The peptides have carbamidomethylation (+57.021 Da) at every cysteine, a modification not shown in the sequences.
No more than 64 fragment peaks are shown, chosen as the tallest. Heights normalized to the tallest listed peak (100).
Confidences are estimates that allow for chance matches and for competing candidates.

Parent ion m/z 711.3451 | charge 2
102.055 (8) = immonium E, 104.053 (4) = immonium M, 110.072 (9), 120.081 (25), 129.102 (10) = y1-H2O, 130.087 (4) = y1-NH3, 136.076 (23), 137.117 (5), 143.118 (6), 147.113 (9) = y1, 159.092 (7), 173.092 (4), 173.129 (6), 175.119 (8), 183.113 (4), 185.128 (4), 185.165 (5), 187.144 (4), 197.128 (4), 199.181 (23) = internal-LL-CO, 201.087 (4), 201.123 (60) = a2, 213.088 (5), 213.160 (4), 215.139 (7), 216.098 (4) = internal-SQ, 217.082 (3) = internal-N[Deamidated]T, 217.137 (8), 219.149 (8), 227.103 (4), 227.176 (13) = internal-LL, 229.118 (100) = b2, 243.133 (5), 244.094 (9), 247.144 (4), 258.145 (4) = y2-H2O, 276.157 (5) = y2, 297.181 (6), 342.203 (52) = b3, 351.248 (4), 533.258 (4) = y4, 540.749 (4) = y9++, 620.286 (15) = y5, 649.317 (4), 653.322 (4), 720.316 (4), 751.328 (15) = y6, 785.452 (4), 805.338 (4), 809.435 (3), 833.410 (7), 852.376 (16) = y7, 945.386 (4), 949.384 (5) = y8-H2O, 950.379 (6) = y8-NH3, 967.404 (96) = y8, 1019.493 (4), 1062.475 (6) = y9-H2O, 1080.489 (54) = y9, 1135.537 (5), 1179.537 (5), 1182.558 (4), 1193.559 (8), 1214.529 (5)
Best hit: DLLLN[Deamidated]TMSQEEK
How sure: almost certain, 99%
Elemental formula: C59H100N14O24S; Calculated mass: 1420.6756 Da; Explained intensity: 68%; Bond coverage: 9 of 11; Source protein: DNA-dependent protein kinase catalytic subunit (PRKDC, P78527); Position in protein: 3814-3825; Observed mass: 1420.676 Da

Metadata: Sample origin: Homo sapiens. Sample details: material: prostate tissue, FFPE radical prostatectomy; extract: whole cell protein extract, FASP digest; method: super-SILAC spike-in, SAX fractionation, Q Exactive. The digest was prepared with trypsin. Dissociation method: HCD.